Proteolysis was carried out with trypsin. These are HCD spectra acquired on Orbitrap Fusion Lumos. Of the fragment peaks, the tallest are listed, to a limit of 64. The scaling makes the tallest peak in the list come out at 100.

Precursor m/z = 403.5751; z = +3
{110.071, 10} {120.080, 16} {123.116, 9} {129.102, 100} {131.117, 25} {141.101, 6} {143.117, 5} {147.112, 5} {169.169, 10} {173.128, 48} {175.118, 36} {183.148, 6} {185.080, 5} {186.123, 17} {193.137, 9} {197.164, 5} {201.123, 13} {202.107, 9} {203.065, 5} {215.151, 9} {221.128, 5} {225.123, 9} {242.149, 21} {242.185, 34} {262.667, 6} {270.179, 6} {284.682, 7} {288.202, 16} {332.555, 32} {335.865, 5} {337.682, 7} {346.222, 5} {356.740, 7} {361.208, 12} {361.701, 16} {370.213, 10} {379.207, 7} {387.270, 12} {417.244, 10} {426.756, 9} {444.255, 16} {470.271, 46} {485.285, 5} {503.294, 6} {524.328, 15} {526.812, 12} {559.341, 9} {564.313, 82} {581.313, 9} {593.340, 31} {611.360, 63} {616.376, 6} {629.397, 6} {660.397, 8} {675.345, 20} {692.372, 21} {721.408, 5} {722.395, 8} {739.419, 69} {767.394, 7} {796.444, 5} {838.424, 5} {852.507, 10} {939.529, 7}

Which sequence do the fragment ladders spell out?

From precursor m/z 403.5751 and charge 3+, the neutral mass comes to 1207.703 Da.

We read the y series from the C-terminus, starting from water plus a proton (19.018):
y1 175.118: +156.100 = R
y2 288.202: +113.084 = L/I
y3 387.270: +99.068 = V
y4 524.328: +137.058 = H
y5 611.360: +87.032 = S
y6 739.419: +128.059 = Q
y7 852.507: +113.088 = L/I
y8 939.529: +87.022 = S
Last y ion to whole peptide (MH+): 269.18 = a gap consistent with L/I + R

Sequence with mass gaps: [gap 269.18]SLQSHVLR. I and L are not distinguished.

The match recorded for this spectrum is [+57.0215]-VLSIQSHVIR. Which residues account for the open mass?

269.18 Da is [+57.0215]-VL, whose residues add up to 269.174.
The whole peptide comes to 1207.704 Da, against 1207.703 measured.

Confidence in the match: 0.85
Annotated peaks: 110.071 -> H immonium, 129.102 -> a1, 173.128 -> internal LS-CO, 175.118 -> y1, 201.123 -> internal LS, 242.149 -> internal IQ, 242.185 -> a2, 262.667 -> y4^2+, 270.179 -> b2, 288.202 -> y2, 361.208 -> y6-H2O^2+, 361.701 -> y6-NH3^2+, 370.213 -> y6^2+, 387.270 -> y3, 426.756 -> y7^2+, 470.271 -> y8^2+, 524.328 -> y4, 526.812 -> y9^2+, 611.360 -> y5, 721.408 -> y6-H2O, 722.395 -> y6-NH3, 739.419 -> y6, 852.507 -> y7, 939.529 -> y8